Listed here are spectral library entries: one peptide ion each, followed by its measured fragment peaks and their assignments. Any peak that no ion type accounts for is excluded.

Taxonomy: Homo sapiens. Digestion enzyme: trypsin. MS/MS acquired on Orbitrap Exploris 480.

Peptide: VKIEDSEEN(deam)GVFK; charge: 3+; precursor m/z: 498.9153
102.0548	699	imm E
120.0807	305	imm F
129.1022	999	y1-H2O
130.0860	155	y1-NH3
147.1126	281	y1
228.1708	141	b2
272.1235	76	int. N(deam)GV
276.1706	73	y2-H2O
294.1815	476	y2
341.2544	56	b3
393.2491	49	y3
450.2737	206	y4
470.2978	59	b4
565.2990	349	y5
585.3210	52	b5
654.3463	64	b6-H2O
672.3559	71	b6
676.3273	160	y6-H2O
694.3410	298	y6
801.3947	58	b7
805.3717	75	y7-H2O
823.3833	78	y7
Probability: 0.99

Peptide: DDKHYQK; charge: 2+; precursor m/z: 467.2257
101.0713	40	imm Q
101.1076	41	imm K
110.0713	146	imm H
129.1024	999	y1-H2O
130.0865	250	y1-NH3
136.0758	166	imm Y
147.1130	340	y1
203.0663	55	a2
231.0625	38	b2
257.1601	71	y2-H2O
258.1448	131	y2-NH3
275.1718	67	y2
288.1514	32	y4++
343.6855	59	y5-NH3++
352.1986	121	y5++
401.1975	95	y6-NH3++
409.7103	131	y6++
438.2354	142	y3
458.2206	75	precursor-H2O++
458.7139	162	precursor-NH3++
478.2047	230	b4-H2O
496.2126	63	b4
557.2861	49	y4-H2O
575.2942	261	y4
631.2892	51	a5
659.2802	124	b5
703.3835	59	y5
770.3198	39	b6-NH3
787.3426	53	b6
Probability: 0.99

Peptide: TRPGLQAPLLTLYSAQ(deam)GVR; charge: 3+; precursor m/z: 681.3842
101.0707	186	imm Q
136.0755	734	imm Y
169.0974	79	int. AP
171.1124	166	int. GL
175.1185	174	y1
183.1488	166	int. PL-CO
187.1440	170	int. LT-CO
211.1431	153	int. PL
215.1379	98	int. LT
288.1191	128	int. SAQ(deam)
331.2061	169	y3
362.7070	243	b7++
411.2332	320	b8++
467.7773	107	b9++
531.2877	166	y5
618.3195	526	y6
653.3733	162	b6
724.4098	475	b7
781.3822	999	y7
894.4675	260	y8
906.5468	96	a9
934.5434	375	b9
995.5150	413	y9
1019.6386	83	a10
1047.6293	163	b10
1108.5952	143	y10
Probability: 0.95

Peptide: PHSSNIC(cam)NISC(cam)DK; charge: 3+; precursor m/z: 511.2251
110.0711	220	imm H
129.1022	324	y1-H2O
130.0852	70	y1-NH3
133.0428	843	imm C(cam)
147.1124	193	y1
200.1386	98	int. NI-CO
207.1248	64	a2
228.1342	55	int. NI
235.1192	460	b2
248.0698	53	int. SC(cam)
275.0812	143	int. C(cam)N
318.6581	91	b6++
322.1503	90	b3
363.0972	96	int. SC(cam)D
391.1701	90	b4-H2O
409.1807	60	b4
422.1702	219	y3
495.2291	62	a5
506.2027	183	b5-NH3
509.2012	999	y4
523.2249	833	b5
608.3157	150	a6
618.3039	79	b6-H2O
619.2863	74	b6-NH3
622.2826	236	y5
636.3093	501	b6
719.3070	192	y6-NH3
736.3266	421	y6
796.3436	56	b7
879.3325	139	y7-NH3
910.3868	143	b8
Probability: 0.99